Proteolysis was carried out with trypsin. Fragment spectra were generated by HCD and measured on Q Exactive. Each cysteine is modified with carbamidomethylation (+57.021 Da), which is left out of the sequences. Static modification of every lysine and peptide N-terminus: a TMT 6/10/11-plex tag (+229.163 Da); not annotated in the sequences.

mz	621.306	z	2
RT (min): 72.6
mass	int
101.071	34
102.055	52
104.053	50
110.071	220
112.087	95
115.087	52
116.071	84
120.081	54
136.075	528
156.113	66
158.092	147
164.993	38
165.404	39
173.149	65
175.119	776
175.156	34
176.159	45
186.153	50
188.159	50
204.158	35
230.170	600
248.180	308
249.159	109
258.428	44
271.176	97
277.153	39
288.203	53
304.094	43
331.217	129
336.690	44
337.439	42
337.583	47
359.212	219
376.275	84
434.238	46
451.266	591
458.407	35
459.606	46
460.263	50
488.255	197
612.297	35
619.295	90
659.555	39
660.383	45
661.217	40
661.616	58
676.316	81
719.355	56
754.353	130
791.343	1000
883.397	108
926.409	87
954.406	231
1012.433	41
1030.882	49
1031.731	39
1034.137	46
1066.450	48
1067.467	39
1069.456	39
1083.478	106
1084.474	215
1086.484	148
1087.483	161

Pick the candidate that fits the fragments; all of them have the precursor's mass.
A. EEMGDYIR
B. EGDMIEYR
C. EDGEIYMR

A: EEMGDYIR. Totals of matched b and y ions: 11 for A, 3 for B and 3 for C.

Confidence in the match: very high
Explained peaks:
imm E: 102.055
imm M: 104.053
imm R-NH3: 112.087
imm Y: 136.075
y1-NH3: 158.092
y1: 175.119
tag ion: 230.170
int. YI-CO: 249.159
y2-NH3: 271.176
int. YI: 277.153
y2: 288.203
int. MGD: 304.094
a1: 331.217
b1: 359.212
y3-NH3: 434.238
y3: 451.266
a2: 460.263
b2: 488.255
precursor-H2O 2+: 612.297
b3: 619.295
b4: 676.316
y6: 754.353
b5: 791.343
y7: 883.397
a6: 926.409
b6: 954.406